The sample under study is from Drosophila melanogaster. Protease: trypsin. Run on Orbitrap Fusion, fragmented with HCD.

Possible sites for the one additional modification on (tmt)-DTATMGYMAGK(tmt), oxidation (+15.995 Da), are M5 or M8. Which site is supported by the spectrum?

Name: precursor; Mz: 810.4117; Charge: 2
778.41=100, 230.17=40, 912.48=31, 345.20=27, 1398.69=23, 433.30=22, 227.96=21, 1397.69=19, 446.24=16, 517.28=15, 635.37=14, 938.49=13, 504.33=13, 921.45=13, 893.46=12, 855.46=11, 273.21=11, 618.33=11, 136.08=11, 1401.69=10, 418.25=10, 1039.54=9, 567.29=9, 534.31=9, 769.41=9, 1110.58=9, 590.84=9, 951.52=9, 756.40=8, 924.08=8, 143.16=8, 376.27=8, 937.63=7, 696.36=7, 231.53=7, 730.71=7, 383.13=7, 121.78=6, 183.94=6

It is on M5, making the peptide (tmt)-DTATM(ox)GYMAGK(tmt). ion(s): y4 at 635.37 and y6 at 855.46 | fits: M5 | does not fit: M8.

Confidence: 0.99
Labelled peaks: 778.41 p-CH4SO²⁺, 230.17 tag ion, 345.20 b1, 433.30 y2, 446.24 b2, 517.28 b3, 635.37 y4, 938.49 y7-CH4SO, 504.33 y3, 921.45 b7-CH4SO, 855.46 y6, 618.33 b4, 136.08 Imm-Y, 418.25 a2, 1039.54 y8-CH4SO, 1110.58 y9-CH4SO, 376.27 y1